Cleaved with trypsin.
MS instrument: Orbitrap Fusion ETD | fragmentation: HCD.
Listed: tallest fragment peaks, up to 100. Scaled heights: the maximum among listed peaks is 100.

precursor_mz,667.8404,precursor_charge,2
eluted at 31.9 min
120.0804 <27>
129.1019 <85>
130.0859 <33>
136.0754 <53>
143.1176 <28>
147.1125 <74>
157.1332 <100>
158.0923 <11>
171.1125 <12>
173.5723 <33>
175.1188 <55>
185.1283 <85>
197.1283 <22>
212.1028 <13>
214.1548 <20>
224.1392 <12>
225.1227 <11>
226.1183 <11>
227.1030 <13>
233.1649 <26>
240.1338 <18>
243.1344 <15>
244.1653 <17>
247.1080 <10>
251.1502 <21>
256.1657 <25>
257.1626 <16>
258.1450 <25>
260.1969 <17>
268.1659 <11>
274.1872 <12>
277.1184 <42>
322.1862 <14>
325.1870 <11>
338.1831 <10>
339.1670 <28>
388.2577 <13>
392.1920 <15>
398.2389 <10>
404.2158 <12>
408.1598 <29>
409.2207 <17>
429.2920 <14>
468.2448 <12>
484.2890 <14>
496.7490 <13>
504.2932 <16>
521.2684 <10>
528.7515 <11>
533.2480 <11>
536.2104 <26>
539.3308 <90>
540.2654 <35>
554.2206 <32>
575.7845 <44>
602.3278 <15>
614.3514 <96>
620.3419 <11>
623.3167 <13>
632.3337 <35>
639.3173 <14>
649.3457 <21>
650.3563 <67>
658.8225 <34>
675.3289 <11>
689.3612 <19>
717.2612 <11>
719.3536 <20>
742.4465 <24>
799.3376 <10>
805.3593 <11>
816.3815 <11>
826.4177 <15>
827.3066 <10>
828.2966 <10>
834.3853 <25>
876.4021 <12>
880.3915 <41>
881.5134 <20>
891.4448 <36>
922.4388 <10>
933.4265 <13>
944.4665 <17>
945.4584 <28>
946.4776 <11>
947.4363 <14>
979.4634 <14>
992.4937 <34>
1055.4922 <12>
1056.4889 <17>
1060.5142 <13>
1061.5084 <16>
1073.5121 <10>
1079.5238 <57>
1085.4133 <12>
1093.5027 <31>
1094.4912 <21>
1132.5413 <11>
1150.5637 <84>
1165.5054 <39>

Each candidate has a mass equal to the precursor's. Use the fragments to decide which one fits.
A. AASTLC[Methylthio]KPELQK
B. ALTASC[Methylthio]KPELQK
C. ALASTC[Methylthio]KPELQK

Option C: ALASTC[Methylthio]KPELQK. Looking at matched b and y ions, we get 8 for A, 11 for B and 16 for C.

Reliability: 0.99
Interpreted peaks: y1+ 147.1125 | y3+ 388.2577 | y5+ 614.3514 | y6+ 742.4465 | y7+ 891.4448 | y8+ 992.4937 | y8++ 496.7490 | y9+ 1079.5238 | y9++ 540.2654 | y10+ 1150.5637 | y10++ 575.7845 | y11++ 632.3337 | b2+ 185.1283 | b3+ 256.1657 | b9+ 947.4363 | b10+ 1060.5142 | y1-H2O+ 129.1019 | y1-NH3+ 130.0859 | y2-H2O+ 257.1626 | y2-NH3+ 258.1450 | y9-H2O+ 1061.5084 | y10-H2O+ 1132.5413 | y11-H2O++ 623.3167 | b4-H2O+ 325.1870 | a2+ 157.1332 | internal PELQ 468.2448